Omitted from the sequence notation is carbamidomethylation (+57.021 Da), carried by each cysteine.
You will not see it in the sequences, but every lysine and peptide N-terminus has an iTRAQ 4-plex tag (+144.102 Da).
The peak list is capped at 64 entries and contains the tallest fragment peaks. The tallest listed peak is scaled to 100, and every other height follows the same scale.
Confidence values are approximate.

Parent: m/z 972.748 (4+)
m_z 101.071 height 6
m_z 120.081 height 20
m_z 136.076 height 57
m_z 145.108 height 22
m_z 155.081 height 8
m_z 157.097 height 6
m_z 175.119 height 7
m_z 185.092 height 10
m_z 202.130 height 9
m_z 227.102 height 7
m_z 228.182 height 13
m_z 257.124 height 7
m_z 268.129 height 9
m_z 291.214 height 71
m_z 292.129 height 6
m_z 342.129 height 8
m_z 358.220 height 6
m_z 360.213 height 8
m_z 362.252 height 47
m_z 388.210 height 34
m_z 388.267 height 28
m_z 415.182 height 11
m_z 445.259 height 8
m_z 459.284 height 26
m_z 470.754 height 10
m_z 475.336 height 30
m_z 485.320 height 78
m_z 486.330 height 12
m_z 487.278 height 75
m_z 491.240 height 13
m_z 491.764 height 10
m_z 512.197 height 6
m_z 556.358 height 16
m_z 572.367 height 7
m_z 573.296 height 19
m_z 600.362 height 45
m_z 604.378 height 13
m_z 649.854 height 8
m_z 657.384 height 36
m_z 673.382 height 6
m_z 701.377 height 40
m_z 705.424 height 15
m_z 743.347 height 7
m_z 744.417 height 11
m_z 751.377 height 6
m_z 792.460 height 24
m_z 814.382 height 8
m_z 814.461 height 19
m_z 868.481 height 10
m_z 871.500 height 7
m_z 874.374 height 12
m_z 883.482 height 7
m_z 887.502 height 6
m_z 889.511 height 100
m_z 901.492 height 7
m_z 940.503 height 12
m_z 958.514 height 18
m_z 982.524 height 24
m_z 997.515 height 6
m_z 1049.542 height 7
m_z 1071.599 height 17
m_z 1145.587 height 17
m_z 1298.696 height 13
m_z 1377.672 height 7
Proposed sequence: GWVLGPNNYYSFASQQQKPEDSTIPSTELAK (0.99)
Modified residues: only the fixed ones
Theoretical neutral mass: 3886.9743 Da
Intensity explained: 64%
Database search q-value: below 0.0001
Protein match: 26S proteasome non-ATPase regulatory subunit 8 (Psmd8, Q9CX56)
Residues: 310-340
Protein's organism: Mus musculus
Order not fixed by the main ion series: P6-N7, Y10-I24
Peak labels: 101.071 imm. Q | 120.081 imm. F | 136.076 imm. Y | 145.108 tag ion | 155.081 GP internal | 157.097 PS-CO internal | 185.092 PS internal | 202.130 b1 | 227.102 PE internal | 257.124 QQ internal | 291.214 y1 | 342.129 PED internal | 360.213 a2 | 362.252 y2 | 388.210 b2 | 415.182 PSTE internal | 445.259 y7++ | 459.284 a3 | 475.336 y3 | 487.278 b3 | 572.367 a4 | 600.362 b4 | 604.378 y4 | 657.384 b5 | 705.424 y5 | 792.460 y6 | 868.481 b7 | 871.500 y7-H2O | 889.511 y7 | 982.524 b8 | 1145.587 b9 | 1377.672 b11-H2O

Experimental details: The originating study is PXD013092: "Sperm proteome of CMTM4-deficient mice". The sample analysed here came from Mus musculus. The sample: material: sperm; itraq mix: Cmtm4 knockout and wild type. The digest was prepared with trypsin. Instrument: Q Exactive.